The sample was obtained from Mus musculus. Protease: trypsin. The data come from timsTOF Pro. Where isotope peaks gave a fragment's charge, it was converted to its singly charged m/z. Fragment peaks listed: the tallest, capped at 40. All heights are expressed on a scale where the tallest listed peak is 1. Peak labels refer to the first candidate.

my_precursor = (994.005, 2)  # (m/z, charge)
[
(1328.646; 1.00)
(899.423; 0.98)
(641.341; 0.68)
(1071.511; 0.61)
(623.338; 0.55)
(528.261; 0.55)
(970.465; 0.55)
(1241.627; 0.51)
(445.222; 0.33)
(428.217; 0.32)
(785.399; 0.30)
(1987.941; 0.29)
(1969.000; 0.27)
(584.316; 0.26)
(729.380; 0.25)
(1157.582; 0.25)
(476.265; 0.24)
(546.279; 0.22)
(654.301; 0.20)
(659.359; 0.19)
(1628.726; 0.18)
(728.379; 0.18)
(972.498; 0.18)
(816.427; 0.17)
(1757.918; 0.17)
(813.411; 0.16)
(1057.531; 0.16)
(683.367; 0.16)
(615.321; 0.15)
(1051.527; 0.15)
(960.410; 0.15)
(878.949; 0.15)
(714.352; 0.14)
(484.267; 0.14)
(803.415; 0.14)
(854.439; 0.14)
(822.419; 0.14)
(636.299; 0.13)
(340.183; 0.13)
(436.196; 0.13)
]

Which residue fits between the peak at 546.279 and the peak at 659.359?
The interval measures 113.080 and matches leucine or isoleucine (L/I), residue mass 113.084.

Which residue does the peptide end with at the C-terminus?
R = arginine.

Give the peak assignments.
445.222 is b4; 528.261 is b5-18; 546.279 is b5; 584.316 is y4; 641.341 is b6-18; 659.359 is b6; 728.379 is b7-18; 785.399 is b8-18; 803.415 is b8; 813.411 is y15-18^2+; 822.419 is y15^2+; 899.423 is y7; 970.465 is y8; 1071.511 is y9; 1241.627 is y11; 1328.646 is y12

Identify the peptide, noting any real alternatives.
TLETTISGLTAGEEYVFR
Match confidence: 0.99